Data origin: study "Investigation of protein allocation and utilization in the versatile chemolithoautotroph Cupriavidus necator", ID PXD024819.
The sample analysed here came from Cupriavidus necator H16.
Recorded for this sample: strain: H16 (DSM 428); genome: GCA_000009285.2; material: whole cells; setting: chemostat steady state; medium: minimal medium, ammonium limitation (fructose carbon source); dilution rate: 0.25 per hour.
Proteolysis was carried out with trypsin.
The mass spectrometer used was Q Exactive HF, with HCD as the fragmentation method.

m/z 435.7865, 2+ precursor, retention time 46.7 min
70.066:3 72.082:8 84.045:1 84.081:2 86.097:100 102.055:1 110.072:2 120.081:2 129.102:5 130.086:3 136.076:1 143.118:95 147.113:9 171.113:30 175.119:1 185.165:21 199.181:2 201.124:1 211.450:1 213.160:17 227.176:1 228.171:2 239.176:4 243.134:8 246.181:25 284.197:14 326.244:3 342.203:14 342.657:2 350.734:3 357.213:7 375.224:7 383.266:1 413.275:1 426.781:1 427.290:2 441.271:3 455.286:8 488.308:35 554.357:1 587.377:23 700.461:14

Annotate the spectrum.
y1 (147.11); y2 (246.18); y3 (375.22); y4 (488.31); y5 (587.38); y6 (700.46); y6²⁺ (350.73); b2 (171.11); b3 (284.20); b4 (383.27); y1-H2O (129.10); y1-NH3 (130.09); y2-H2O (228.17); y3-H2O (357.21); a2 (143.12); precursor-H2O²⁺ (426.78); internal LV-CO (185.17); internal LL-CO (199.18); internal LV (213.16); internal LL (227.18); internal LE (243.13); internal LLV (326.24); internal VLE (342.20); internal VLEV (441.27); internal LVLE (455.29); V immonium (72.08); E-H2O immonium (84.05); K-NH3 immonium (84.08); L/I immonium (86.10); E immonium (102.06)

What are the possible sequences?
GLLVLEVK
Probability correct: 99%
Could also be: none